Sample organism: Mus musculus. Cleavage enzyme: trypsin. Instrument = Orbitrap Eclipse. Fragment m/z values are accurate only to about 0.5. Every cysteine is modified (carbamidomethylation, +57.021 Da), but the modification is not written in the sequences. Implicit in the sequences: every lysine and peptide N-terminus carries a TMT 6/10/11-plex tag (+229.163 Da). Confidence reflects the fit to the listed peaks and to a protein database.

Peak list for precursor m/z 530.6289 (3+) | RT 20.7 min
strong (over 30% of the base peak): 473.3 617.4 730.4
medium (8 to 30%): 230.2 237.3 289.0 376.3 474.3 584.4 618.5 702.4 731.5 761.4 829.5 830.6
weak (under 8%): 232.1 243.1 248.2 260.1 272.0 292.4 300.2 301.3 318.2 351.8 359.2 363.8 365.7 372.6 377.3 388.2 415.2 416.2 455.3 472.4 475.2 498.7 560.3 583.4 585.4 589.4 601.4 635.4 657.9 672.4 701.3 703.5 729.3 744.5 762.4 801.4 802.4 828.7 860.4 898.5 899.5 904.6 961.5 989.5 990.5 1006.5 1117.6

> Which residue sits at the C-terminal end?
K, lysine.

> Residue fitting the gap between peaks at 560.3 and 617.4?
The interval measures 57.1 and matches glycine (G), residue mass 57.0.

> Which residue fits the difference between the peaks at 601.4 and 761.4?
Here the gap is 160.0, a match for cysteine (C) with carbamidomethylation with its residue mass of 160.0.

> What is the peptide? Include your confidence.
EGGSGIVCQPK
ID confidence: 99%

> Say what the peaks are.
- 237.3: y2++ or b3++
- 300.2: b5-H2O++
- 376.3: y1
- 377.3: y1 M+1
- 473.3: y2
- 474.3: y2 M+1
- 560.3: b4
- 583.4: y3-H2O
- 584.4: y3-NH3
- 585.4: y3-NH3 M+1
- 601.4: y3
- 617.4: b5
- 618.5: b5 M+1
- 702.4: a6
- 730.4: b6
- 731.5: b6 M+1
- 744.5: y4-NH3
- 761.4: y4
- 762.4: y4 M+1
- 829.5: b7
- 830.6: b7 M+1
- 989.5: b8
- 990.5: b8 M+1